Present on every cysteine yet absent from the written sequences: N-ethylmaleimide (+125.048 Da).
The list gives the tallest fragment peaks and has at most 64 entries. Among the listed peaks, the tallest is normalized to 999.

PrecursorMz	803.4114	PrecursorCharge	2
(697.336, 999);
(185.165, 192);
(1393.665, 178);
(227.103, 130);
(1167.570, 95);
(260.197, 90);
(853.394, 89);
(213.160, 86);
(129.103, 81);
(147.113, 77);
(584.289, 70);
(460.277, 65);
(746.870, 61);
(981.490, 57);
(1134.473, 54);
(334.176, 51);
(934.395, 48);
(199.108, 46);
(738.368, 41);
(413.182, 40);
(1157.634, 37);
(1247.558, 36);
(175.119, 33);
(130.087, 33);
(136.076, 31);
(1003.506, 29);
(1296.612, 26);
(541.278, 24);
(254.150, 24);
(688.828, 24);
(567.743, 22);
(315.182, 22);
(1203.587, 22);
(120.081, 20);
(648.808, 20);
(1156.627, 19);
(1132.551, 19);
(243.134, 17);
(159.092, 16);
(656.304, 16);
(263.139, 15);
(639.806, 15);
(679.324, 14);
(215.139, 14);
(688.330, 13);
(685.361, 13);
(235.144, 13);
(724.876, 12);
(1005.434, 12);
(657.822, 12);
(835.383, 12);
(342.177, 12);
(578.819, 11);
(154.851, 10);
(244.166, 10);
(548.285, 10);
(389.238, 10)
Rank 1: IVPEWKDYDAELK - 0.99
Mods: none
Theoretical neutral mass: 1604.8086 Da
Error: -0.2 ppm
Matched intensity: 83%
Stretches of unproven order: Y8-D9
Peak labels:
(697.336, 999) y(11)^2;
(185.165, 192) a(2);
(1393.665, 178) y(11);
(227.103, 130) internal-PE;
(1167.570, 95) y(9);
(260.197, 90) y(2);
(853.394, 89) y(7);
(213.160, 86) b(2);
(129.103, 81) y(1)-18;
(147.113, 77) y(1);
(584.289, 70) y(9)^2;
(460.277, 65) y(4);
(746.870, 61) y(12)^2;
(981.490, 57) y(8);
(1134.473, 54) n/a;
(334.176, 51) n/a;
(934.395, 48) n/a;
(199.108, 46) internal-PE-28;
(738.368, 41) y(6);
(413.182, 40) internal-PEW;
(1157.634, 37) n/a;
(1247.558, 36) n/a;
(175.119, 33) n/a;
(130.087, 33) y(1)-17;
(136.076, 31) immonium Y;
(1003.506, 29) n/a;
(1296.612, 26) y(10);
(541.278, 24) internal-PEWK;
(254.150, 24) n/a;
(688.828, 24) y(11)-17^2;
(567.743, 22) n/a;
(315.182, 22) internal-WK;
(1203.587, 22) n/a;
(120.081, 20) n/a;
(648.808, 20) y(10)^2;
(1156.627, 19) n/a;
(1132.551, 19) n/a;
(243.134, 17) internal-EL;
(159.092, 16) immonium W;
(656.304, 16) internal-PEWKD;
(263.139, 15) n/a;
(639.806, 15) y(10)-18^2;
(679.324, 14) n/a;
(215.139, 14) internal-EL-28;
(688.330, 13) y(11)-18^2;
(685.361, 13) n/a;
(235.144, 13) n/a;
(724.876, 12) n/a;
(1005.434, 12) n/a;
(657.822, 12) n/a;
(835.383, 12) y(7)-18;
(342.177, 12) n/a;
(578.819, 11) n/a;
(154.851, 10) n/a;
(244.166, 10) n/a;
(548.285, 10) n/a;
(389.238, 10) y(3)

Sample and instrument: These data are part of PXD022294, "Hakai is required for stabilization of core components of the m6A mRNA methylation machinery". Sample organism: Drosophila melanogaster. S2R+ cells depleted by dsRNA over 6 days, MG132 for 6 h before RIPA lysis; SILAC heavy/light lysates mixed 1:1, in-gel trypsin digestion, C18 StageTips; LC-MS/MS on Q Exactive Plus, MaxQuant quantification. Sample conditions: strain: S2R+; material: cells; genotype: control knockdown (lacZ dsRNA). The protein sample was treated with trypsin for digestion. Instrument used: Q Exactive Plus. Fragmentation used: HCD.